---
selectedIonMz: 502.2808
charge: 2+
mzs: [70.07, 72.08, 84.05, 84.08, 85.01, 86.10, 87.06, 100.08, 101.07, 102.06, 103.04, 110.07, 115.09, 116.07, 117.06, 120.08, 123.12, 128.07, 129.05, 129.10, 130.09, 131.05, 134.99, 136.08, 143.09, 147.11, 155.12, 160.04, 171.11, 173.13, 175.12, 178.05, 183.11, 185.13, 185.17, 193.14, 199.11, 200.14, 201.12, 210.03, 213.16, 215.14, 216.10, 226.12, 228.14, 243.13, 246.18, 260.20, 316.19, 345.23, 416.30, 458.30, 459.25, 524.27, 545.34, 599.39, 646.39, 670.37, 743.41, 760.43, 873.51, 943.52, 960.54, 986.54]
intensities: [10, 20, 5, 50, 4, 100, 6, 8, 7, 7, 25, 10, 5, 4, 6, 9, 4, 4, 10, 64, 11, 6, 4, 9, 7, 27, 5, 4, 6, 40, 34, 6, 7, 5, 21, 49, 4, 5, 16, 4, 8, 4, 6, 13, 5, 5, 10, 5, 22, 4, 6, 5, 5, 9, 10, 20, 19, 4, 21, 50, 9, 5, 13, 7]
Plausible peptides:
- [Carbamyl]-SINTELKR, 0.90
Mods: carbamylation on the N-terminus
Elemental formula: C41H74N14O15
Calculated monoisotopic mass: 1002.5458 Da
Precursor error: +1.2 ppm
Bond coverage: 6 of 7
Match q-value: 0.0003
Protein: Eukaryotic translation initiation factor 2 subunit beta (SUI3, P09064)
Residues: 241-248
Taxon: Saccharomyces cerevisiae
Precursor neutral mass: 1002.547 Da
Assigned peaks:
y1: 175.12
y3: 416.30
y4: 545.34
y5: 646.39
y6: 760.43
y7: 873.51
b1: 131.05
y6-17: 743.41
b2-18: 226.12
imm(E-18): 84.05
imm(K-17): 84.08
imm(L/I): 86.10
imm(N): 87.06
imm(E): 102.06

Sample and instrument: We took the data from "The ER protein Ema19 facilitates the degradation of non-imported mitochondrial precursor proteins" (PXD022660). The study covers Chlamydomonas reinhardtii and Saccharomyces cerevisiae. Sample details: material: cell lysate; medium: full medium with 2% glucose; extract: GFP-Trap co-immunoprecipitation, on-bead tryptic digest. The digestion used trypsin. For these measurements the instrument was Q Exactive HF. Note that fragments of known charge are reported as if singly charged.